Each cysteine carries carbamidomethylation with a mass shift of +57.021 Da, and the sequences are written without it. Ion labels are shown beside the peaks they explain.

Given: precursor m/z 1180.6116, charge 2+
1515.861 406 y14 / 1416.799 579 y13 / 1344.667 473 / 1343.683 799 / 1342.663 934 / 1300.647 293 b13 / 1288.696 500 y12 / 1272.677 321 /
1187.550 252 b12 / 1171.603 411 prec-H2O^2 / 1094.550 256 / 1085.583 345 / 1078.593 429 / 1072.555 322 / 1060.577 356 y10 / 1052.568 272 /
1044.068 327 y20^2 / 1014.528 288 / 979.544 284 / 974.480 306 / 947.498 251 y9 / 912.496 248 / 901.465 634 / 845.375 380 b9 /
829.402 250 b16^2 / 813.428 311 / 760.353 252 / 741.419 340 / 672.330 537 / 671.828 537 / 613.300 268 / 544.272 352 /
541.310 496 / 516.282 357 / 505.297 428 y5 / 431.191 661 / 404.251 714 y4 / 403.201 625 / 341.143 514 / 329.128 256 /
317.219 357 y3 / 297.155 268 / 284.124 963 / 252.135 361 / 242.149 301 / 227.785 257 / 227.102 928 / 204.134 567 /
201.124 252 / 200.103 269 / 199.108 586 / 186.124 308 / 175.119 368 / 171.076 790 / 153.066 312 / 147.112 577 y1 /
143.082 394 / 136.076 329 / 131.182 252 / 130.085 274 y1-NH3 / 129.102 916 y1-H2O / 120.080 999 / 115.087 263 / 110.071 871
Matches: {"GTDSGAQEVVKDILEDVVTSAVK": "99%"}
Mass error: -1.4 ppm; Share of listed intensity explained: 26%; Cleavages seen: 12 of 22; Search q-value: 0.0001; From protein: Brefeldin A-inhibited guanine nucleotide-exchange protein 2 (Arfgef2, A2A5R2); Measured neutral mass: 2359.209 Da

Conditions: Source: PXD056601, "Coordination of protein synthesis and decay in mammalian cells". The sample material stems from Mus musculus. The proteins underwent trypsin digestion. For these measurements the instrument was Orbitrap Exploris 480 and fragmentation was done by HCD.